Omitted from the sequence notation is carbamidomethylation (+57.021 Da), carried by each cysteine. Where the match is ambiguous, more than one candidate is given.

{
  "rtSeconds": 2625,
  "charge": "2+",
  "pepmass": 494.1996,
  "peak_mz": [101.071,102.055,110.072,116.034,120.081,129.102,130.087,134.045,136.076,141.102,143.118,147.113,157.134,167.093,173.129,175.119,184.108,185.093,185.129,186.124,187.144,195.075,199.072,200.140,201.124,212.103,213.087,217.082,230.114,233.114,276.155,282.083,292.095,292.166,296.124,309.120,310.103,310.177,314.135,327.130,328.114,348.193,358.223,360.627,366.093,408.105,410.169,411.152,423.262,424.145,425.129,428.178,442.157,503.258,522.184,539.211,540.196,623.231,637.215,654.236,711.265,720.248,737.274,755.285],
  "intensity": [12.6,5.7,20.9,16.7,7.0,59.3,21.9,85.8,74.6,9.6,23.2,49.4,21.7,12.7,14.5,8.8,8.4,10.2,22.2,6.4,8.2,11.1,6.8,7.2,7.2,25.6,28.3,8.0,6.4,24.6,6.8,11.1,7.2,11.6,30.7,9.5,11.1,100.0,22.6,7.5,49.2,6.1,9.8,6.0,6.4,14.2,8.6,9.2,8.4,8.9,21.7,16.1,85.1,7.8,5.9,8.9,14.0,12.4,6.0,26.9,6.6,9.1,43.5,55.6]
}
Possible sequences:
1. NPDDPDTVD 0.99
Calculated monoisotopic mass: 986.3829 Da
Mass error: +1.8 ppm
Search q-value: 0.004
Protein: Filaggrin-2 (FLG2, Q5D862)
Organism: Homo sapiens
Neutral mass: 986.385 Da
Peak annotations:
mz,ion
116.034,y1-H2O
134.045,y1
184.108,a2
195.075,b2-NH3
212.103,b2
233.114,y2
296.124,int PDT-H2O
309.120,b3-H2O
310.103,b3-NH3
314.135,int PDT
327.130,b3
328.114,int PDD
424.145,b4-H2O
425.129,b4-NH3
442.157,b4
522.184,b5-NH3
539.211,b5
540.196,int PDDPD
637.215,b6-NH3
654.236,b6
737.274,b7-H2O
755.285,b7

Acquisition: Source species: Homo sapiens. Sample details: material: skin stratum corneum (tape strip); clinical group: actinic keratosis lesion. The enzyme used for digestion was trypsin. Spectra were recorded on Q Exactive using HCD fragmentation.